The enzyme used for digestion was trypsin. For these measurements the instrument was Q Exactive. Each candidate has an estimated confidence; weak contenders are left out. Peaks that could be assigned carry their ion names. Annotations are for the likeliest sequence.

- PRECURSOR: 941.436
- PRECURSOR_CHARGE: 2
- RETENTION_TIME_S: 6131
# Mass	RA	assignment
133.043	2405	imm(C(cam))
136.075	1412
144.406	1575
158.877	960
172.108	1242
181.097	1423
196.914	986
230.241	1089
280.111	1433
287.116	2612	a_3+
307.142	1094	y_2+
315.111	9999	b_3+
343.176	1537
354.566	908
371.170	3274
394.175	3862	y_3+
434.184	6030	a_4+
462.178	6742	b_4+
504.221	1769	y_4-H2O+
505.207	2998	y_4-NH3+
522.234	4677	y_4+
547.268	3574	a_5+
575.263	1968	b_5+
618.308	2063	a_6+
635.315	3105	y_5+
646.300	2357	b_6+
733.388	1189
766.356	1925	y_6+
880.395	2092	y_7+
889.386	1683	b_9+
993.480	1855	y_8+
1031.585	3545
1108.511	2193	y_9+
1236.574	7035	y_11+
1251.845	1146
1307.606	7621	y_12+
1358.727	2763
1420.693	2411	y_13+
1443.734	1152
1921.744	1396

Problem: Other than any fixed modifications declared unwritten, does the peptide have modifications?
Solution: Yes, list carbamidomethylation on C3 and carbamidomethylation on C16.

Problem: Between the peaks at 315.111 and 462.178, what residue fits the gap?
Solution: They sit 147.067 apart, and that matches phenylalanine (F) (residue mass 147.068).

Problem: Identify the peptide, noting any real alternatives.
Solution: PGC[+57.0215]FIAGADINMIQSC[+57.0215]K
Confidence in the match: very strong
Alternative assignments: none

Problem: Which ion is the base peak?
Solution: m/z 315.111 corresponds to b_3+, i.e. the first 3 residues (PGC), charge 1+.

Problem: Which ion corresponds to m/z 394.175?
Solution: The peak at m/z 394.175 is the ion y_3+, which here means the last 3 residues (SCK), charge 1+.

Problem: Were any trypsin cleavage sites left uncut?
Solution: It has none.